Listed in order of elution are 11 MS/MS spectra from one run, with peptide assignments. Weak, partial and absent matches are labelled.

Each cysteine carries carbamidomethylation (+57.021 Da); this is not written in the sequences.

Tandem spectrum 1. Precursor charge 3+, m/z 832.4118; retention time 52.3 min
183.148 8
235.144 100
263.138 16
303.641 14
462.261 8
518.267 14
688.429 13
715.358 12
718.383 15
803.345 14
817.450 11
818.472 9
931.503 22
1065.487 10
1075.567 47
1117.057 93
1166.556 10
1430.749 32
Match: SQAHTFSSAGSPLYQNVTVGGQTR as its M+2 isotope (60%)
Fragment annotation:
y(5)	518.267
y(7)	718.383
y(8)	817.450
y(9)	931.503

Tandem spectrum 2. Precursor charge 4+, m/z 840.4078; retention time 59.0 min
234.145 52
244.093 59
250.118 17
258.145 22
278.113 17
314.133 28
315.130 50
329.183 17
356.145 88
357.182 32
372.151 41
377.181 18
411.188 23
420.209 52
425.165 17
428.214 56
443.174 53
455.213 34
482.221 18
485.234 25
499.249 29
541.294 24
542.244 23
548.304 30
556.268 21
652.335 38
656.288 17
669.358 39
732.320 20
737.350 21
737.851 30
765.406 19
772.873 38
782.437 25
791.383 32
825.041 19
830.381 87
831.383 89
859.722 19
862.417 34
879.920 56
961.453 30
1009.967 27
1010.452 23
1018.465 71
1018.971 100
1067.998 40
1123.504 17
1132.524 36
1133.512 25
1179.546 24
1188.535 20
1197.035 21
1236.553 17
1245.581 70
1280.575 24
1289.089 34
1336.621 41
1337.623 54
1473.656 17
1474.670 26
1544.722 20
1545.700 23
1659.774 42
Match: LAINEAGISPEEVNYVNAHGTSTQ(deam)ANEKGESK (70%); alternatively LAINEAGISPEEVNYVN(deam)AHGTSTQANEKGESK (20%)
These differ only in where the modification sits.
Protein: 3-oxoacyl-[acyl-carrier-protein] synthase 2 (fabF, A0AAX1K2D4)
Fragment annotation (first sequence):
y(2)	234.145
internal NE	244.093
internal NY-CO	250.118
internal EK	258.145
internal NY	278.113
internal SPE	314.133
internal NEA	315.130
internal AGIS	329.183
internal PEE	356.145
internal NEAG	372.151
internal VNY	377.181
y(4)	420.209
internal AINE	428.214
internal SPEE	443.174
internal PEEV	455.213
b(5)	541.294
y(5)	548.304
b(7)-NH3	652.335
b(7)	669.358
internal PEEVNY	732.320
y(14)^2+	737.851
b(8)-NH3	765.406
b(8)	782.437
y(7)	791.383
y(16)^2+	830.381
y(24)^3+	859.722
y(8)	862.417
y(17)^2+	879.920
y(18)^2+	961.453
y(19)-NH3^2+	1009.967
y(19)^2+	1018.465
y(19)^2+ 13C	1018.971
y(20)^2+	1067.998
y(21)-H2O^2+	1123.504
y(21)^2+	1132.524
y(11)	1179.546
y(22)-NH3^2+	1188.535
y(22)^2+	1197.035
y(23)-H2O^2+	1236.553
y(23)^2+	1245.581
y(12)	1280.575
y(24)^2+	1289.089
y(25)-H2O^2+	1336.621
y(13)	1337.623
y(14)	1474.670
y(15)	1545.700
y(16)	1659.774

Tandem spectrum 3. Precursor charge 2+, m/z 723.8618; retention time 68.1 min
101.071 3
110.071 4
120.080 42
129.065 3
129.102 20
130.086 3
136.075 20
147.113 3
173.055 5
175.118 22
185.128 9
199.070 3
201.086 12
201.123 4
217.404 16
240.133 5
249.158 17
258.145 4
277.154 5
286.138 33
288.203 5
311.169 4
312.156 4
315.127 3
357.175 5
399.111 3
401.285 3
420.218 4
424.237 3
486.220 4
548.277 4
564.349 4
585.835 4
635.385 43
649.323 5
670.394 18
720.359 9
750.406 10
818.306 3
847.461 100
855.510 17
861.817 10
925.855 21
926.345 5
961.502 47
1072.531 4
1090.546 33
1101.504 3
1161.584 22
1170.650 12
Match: GDLAENPDAYIIR (99%)
Chemical formula: C63H99N17O22
Protein: D-3-phosphoglycerate dehydrogenase (IGS65_000500, A0AAX1K2S6)
Fragment annotation:
imm(Y)	136.075
b(2)	173.055
y(1)	175.118
internal LA	185.128
internal AE	201.086
internal YI-CO	249.158
a(3)	258.145
internal YI	277.154
b(3)	286.138
y(2)	288.203
internal AEN	315.127
b(4)	357.175
y(3)	401.285
y(7)^2+	424.237
b(5)	486.220
y(4)	564.349
y(5)	635.385
y(6)	750.406
y(7)	847.461
y(8)	961.502
y(9)-H2O	1072.531
y(9)	1090.546
y(10)	1161.584

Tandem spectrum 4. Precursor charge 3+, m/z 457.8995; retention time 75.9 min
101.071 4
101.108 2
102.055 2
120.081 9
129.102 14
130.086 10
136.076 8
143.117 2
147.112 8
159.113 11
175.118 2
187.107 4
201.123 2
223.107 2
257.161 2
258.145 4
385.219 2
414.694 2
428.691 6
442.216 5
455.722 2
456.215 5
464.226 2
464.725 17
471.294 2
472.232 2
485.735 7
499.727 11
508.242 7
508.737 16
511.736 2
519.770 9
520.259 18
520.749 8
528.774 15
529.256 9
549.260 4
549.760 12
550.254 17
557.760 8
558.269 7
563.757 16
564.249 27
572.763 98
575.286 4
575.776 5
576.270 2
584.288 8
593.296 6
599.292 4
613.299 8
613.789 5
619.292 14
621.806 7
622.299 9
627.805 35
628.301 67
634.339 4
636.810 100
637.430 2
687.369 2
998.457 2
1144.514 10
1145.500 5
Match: VSELFLELQQK, carrying a calcium ion in place of two protons (+37.947 Da) at an undetermined site (90%)
Protein: Aldehyde-alcohol dehydrogenase (adhE, A0AAX1K2M4)
Fragment annotation:
imm(Q)	101.071
imm(K)	101.108
imm(E)	102.055
imm(F)	120.081
y(1)-H2O	129.102
y(1)-NH3	130.086
y(1)	147.112
a(2)	159.113
b(2)	187.107
y(2)-H2O	257.161
y(2)-NH3	258.145
y(3)-H2O	385.219
y(7)^2+	472.232
y(8)-H2O^2+	519.770
y(8)-NH3^2+	520.259
y(8)^2+	528.774
y(9)-H2O^2+	584.288
y(9)^2+	593.296
y(10)-H2O^2+	627.805
y(10)-NH3^2+	628.301
y(10)^2+	636.810

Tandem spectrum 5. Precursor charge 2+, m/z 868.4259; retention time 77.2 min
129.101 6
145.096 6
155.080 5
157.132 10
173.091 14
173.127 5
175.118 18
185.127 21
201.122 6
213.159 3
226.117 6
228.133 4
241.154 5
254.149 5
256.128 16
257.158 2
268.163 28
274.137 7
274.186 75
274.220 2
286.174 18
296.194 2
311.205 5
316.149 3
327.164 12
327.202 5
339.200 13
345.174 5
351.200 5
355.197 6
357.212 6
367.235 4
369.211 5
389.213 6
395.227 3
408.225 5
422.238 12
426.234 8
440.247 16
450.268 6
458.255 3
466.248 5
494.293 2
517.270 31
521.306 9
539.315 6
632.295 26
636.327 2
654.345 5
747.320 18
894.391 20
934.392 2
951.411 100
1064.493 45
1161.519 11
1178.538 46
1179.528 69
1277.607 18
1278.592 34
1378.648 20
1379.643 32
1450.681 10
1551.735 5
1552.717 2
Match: LATATVN(deam)LGFDDQDVR (98%)
Chemical formula: C74H118N20O28
Protein: Levansucrase (ftf, P11701)
Fragment annotation:
internal AT-CO	145.096
internal AT-H2O	155.080
a(2)	157.132
internal AT	173.091
internal TV-CO	173.127
y(1)	175.118
b(2)	185.127
internal TV	201.122
internal TAT-H2O	256.128
y(2)-NH3	257.158
b(3)-H2O	268.163
internal TAT	274.137
y(2)	274.186
b(3)	286.174
internal TVN(deam)	316.149
b(4)-H2O	339.200
internal ATAT	345.174
b(4)	357.212
y(3)	389.213
b(5)-H2O	440.247
b(5)	458.255
y(4)	517.270
b(6)-H2O	539.315
y(5)	632.295
b(7)-H2O	654.345
y(6)	747.320
y(7)	894.391
y(8)-NH3	934.392
y(8)	951.411
y(9)	1064.493
y(10)-H2O	1161.519
y(10)	1179.528
y(11)	1278.592
y(12)	1379.643
y(13)	1450.681
y(14)	1551.735

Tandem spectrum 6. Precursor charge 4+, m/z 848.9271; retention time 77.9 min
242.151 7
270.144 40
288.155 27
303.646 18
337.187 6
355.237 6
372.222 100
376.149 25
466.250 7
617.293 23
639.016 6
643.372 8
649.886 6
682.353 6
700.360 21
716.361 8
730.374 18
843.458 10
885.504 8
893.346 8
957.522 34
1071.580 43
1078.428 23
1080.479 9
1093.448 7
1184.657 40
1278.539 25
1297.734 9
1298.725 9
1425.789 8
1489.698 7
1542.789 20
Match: SISISSTKDSDGDGQPDYLQLIADNKATVPQK as its M+1 isotope (90%)
Chemical formula: C144H235N39O55
Protein: 5'-nucleotidase C-terminal domain-containing protein (IGS65_002255, A0AAX1K3E7)
Fragment annotation:
internal LQ	242.151
b(3)-H2O	270.144
b(3)	288.155
y(3)	372.222
internal PDY	376.149
internal PDYLQ	617.293
y(6)	643.372
internal PDYLQL	730.374
y(8)	885.504
y(17)^2+	957.522
y(10)	1071.580
y(11)	1184.657
y(12)	1297.734
y(13)	1425.789

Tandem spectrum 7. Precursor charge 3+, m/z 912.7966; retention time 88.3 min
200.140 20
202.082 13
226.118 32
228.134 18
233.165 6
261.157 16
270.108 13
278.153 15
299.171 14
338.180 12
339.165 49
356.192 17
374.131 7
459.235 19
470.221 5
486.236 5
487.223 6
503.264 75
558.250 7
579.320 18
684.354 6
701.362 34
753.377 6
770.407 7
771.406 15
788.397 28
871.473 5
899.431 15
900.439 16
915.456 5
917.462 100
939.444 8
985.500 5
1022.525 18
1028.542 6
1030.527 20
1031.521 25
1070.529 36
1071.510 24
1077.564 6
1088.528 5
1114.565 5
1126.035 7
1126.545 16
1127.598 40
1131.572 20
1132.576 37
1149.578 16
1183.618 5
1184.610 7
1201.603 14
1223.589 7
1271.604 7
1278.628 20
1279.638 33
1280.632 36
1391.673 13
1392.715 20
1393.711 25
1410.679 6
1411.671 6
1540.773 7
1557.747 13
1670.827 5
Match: QVQLQPGDTVIFSSSPIPGNTTSVNK, carrying a sodium ion in place of a proton (+21.982 Da) at an undetermined site (40%)
Fragment annotation:
a(2)	200.140
b(2)	228.134
y(2)	261.157
b(3)-H2O	338.180
b(3)-NH3	339.165
b(3)	356.192
y(9)^2+	459.235
internal PGNTTS	558.250
b(5)-H2O	579.320
y(9)-NH3	900.439
y(9)	917.462
y(10)	1030.527
y(21)^2+	1070.529
b(10)-NH3	1071.510
b(10)	1088.528
y(22)-NH3^2+	1126.035
y(22)-NH3^2+ 13C	1126.545
y(11)	1127.598
b(11)-H2O	1183.618
b(11)-NH3	1184.610
b(11)	1201.603

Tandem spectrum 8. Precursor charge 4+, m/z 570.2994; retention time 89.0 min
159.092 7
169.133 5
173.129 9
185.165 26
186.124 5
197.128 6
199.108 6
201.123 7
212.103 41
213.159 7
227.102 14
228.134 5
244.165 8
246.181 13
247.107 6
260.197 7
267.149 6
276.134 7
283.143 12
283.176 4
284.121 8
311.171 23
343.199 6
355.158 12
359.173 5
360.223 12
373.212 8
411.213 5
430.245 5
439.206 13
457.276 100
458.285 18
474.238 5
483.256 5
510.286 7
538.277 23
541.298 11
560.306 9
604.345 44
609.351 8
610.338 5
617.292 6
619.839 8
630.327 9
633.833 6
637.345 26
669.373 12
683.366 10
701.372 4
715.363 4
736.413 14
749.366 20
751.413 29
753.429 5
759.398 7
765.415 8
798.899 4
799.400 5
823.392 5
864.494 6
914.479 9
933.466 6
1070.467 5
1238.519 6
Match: MIENLFELVKYHEGQIASR as its M+1 isotope (35%)
Fragment annotation:
b(12)^2+	759.398
y(13)^2+	765.415

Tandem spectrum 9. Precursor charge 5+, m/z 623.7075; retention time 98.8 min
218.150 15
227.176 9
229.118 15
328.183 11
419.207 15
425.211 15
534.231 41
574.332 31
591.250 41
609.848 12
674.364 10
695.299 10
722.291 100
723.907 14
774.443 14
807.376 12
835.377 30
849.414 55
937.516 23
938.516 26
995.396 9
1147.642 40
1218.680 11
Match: RFDN(deam)GMICATENSAVVEAPIYKEWLAK as its M+1 isotope (90%)
Chemical formula: C138H213N35O43S2
Protein: Aldehyde-alcohol dehydrogenase (adhE, A0AAX1K2M4)
Fragment annotation:
y(2)	218.150
internal VE	229.118
b(3)	419.207
b(4)	534.231
y(9)^2+	574.332
b(5)	591.250
y(10)^2+	609.848
y(11)^2+	674.364
b(6)	722.291
y(12)^2+	723.907
y(6)	774.443
a(7)	807.376
b(7)	835.377
y(7)	937.516
y(7) 13C	938.516
b(8)	995.396
y(9)	1147.642
y(10)	1218.680

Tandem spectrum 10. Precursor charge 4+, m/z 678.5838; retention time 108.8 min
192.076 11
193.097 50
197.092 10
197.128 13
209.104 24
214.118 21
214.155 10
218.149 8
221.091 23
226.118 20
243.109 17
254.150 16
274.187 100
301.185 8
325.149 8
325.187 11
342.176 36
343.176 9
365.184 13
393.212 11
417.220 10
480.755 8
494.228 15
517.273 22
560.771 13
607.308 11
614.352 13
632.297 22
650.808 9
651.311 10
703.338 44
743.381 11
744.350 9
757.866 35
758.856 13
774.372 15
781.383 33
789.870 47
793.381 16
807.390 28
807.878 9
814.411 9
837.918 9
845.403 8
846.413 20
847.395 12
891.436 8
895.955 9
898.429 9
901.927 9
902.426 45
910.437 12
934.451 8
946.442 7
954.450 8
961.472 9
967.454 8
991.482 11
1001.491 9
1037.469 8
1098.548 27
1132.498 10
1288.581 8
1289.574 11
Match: no peptide assigned

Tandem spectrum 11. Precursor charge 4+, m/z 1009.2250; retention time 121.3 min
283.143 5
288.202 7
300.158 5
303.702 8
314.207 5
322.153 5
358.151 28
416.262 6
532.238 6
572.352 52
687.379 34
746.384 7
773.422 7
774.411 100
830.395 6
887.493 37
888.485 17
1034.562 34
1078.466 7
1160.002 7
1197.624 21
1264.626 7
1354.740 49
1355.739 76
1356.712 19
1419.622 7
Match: GNWYYFDNNGHMVYGLQHLNGEVQYFLSN(deam)GVQLR (90%)
Chemical formula: C184H257N49O53S
Protein: Glucosyltransferase-S (gtfD, P49331)
Fragment annotation:
y(2)	288.202
b(3)	358.151
y(3)	416.262
y(5)	572.352
y(6)	687.379
y(7)	774.411
y(8)	887.493
y(9)	1034.562
y(10)	1197.624

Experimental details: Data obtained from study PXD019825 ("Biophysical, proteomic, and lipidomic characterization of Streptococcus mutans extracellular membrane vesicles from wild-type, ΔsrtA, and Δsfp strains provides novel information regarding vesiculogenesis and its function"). The biological source of the sample is Streptococcus mutans serotype C. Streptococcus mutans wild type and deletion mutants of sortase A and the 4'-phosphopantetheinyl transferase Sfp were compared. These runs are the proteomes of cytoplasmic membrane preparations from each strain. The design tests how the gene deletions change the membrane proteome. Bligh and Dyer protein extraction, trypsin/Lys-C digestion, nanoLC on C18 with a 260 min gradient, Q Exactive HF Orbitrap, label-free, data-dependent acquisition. Conditions of this sample: material: cytoplasmic membrane; medium: Terleckyj defined medium; genotype: srtA deletion. Proteolysis was carried out with trypsin. Data were collected on Q Exactive HF.